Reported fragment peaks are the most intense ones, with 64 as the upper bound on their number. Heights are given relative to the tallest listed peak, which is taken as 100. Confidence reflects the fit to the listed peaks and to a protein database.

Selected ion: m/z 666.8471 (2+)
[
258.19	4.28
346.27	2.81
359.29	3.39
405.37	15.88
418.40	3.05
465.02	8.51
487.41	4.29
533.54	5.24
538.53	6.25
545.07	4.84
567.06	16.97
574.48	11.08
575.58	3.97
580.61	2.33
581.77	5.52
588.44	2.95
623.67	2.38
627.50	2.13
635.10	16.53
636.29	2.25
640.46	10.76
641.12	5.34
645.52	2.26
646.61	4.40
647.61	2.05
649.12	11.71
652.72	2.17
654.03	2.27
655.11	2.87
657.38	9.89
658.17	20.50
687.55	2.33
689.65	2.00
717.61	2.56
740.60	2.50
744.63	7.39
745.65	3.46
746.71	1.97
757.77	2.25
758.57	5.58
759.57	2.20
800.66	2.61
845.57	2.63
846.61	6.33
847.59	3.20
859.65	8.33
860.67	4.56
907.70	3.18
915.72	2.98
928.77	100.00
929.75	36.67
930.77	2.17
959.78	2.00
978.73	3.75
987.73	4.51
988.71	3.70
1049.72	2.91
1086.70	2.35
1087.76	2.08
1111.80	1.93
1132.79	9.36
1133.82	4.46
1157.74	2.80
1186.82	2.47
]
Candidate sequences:
1. SLGM(+15.99)PNAIDGTLK 99%
Modifications: oxidation on M4
Formula: C56H97N15O20S
Precursor mass error: +3.1 ppm
Matched intensity: 56%
Source protein: Thiamine thiazole synthase, chloroplastic (THI1, D8TFQ8)
Organism: Selaginella moellendorffii
Measured neutral mass: 1331.680 Da
Stretches of unproven order: P5-N6, G10-L12
Ion assignments: b4 405.37, y4 418.40, y9^2 465.02, y5 533.54, y10^2 538.53, y11^2 567.06, a6 588.44, y12^2 623.67, y6 646.61, y6 M+1 647.61, prec-18^2 658.17, b7 687.55, y7 717.61, b8 800.66, b9 915.72, y9 928.77, y9 M+1 929.75, y11 1132.79, y11 M+1 1133.82, b12 1186.82

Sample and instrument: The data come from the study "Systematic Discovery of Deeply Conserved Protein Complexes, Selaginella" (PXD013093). The sample was taken from Selaginella moellendorffii. Recorded for this sample: run type: fraction series; material: green tissue; extract: native protein extract, size exclusion chromatography; fraction: SEC fraction 20. The peptides result from digestion with trypsin. Acquisition was done on Orbitrap Fusion Lumos. Low-resolution MS/MS; allow 0.5 m/z on fragment masses.